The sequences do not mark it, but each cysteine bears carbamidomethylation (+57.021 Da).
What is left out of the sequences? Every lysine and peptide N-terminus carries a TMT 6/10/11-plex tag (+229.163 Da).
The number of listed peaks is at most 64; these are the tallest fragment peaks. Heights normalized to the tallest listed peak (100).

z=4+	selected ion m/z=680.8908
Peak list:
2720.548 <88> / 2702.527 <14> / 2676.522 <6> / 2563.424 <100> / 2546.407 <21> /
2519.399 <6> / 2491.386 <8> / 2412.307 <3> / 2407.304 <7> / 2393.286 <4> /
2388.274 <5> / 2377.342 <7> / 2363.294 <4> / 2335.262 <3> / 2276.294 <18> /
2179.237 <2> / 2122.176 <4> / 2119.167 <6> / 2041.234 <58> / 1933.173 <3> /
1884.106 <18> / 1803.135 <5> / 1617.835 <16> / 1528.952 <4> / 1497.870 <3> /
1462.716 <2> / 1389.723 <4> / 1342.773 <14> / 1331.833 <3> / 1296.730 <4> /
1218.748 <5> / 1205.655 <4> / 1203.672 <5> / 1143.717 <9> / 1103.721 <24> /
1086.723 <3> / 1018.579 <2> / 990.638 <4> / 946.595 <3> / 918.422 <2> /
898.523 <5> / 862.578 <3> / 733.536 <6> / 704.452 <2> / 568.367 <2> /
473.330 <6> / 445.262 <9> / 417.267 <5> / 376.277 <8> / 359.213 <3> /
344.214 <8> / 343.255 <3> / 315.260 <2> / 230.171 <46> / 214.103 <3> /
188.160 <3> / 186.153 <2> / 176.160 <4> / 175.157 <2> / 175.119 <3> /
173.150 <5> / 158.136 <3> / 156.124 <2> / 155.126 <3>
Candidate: NTPCSENKLDIQEKK
Confidence: high, 99%
Calculated mass: 2719.5350 Da; Error: -0.3 ppm; Cleavages seen: 11 of 14; Protein: ATP-dependent DNA/RNA helicase DHX36 (DHX36, Q9H2U1); Neutral mass: 2719.534 Da
Explained peaks: [(2720.548, "p+"), (230.171, "cleaved tag"), (1103.721, "y5+"), (2276.294, "y13+"), (1617.835, "b10+"), (445.262, "b2+"), (344.214, "b1+"), (376.277, "y1+"), (2377.342, "y14+"), (733.536, "y2+"), (417.267, "a2+"), (1803.135, "y9+"), (1218.748, "y6+"), (990.638, "y4+"), (1389.723, "b8+"), (1331.833, "y7+"), (862.578, "y3+"), (918.422, "b6+"), (2179.237, "y12+")]

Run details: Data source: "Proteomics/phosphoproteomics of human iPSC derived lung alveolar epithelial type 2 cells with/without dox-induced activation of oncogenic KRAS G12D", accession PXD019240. The sample under study is from Homo sapiens. Recorded for this sample: strain: iPSC line with NKX2-1 GFP and SFTPC tdTomato reporters; material: iPSC-derived alveolar epithelial type 2 cells; genotype: doxycycline-inducible KRAS G12D in AAVS1; extract: whole proteome; tmt mix: doxycycline vs vehicle. The protein sample was treated with trypsin for digestion. The measurements were made on Q Exactive HF-X. Fragment m/z values are singly charged equivalents where a charge could be assigned, and as recorded otherwise.